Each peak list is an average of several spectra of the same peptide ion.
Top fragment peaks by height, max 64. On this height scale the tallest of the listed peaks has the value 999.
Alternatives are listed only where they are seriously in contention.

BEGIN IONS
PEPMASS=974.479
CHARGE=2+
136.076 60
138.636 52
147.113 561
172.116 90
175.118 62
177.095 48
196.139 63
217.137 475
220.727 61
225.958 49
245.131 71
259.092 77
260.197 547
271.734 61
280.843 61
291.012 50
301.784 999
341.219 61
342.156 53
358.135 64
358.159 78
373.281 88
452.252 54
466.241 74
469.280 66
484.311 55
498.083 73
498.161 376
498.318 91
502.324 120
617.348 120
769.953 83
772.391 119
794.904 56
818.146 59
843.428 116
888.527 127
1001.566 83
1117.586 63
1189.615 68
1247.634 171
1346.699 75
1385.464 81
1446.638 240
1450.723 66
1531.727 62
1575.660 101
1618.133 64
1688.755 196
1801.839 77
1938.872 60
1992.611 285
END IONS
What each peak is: 147.113 (y1), 260.197 (y2), 217.137 (a2), 1446.638 (b13), 1688.755 (b15), 1247.634 (y10), 617.348 (y5), 502.324 (y4), 1575.660 (b14), 373.281 (y3), 1001.566 (y8), 358.159 (internal DEL), 1801.839 (b16), 1346.699 (y11), 245.131 (b2), 358.135 (internal DGNA), 794.904 (y14++), 484.311 (y4-H2O)
Plausible peptides:
#1 MLDGNAVMDRLDDELLK: 99%
Mods: none
Elemental formula: C81H138N22O29S2
Share of listed intensity explained: 45%

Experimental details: The material is from Escherichia coli. The fragmentation method was HCD.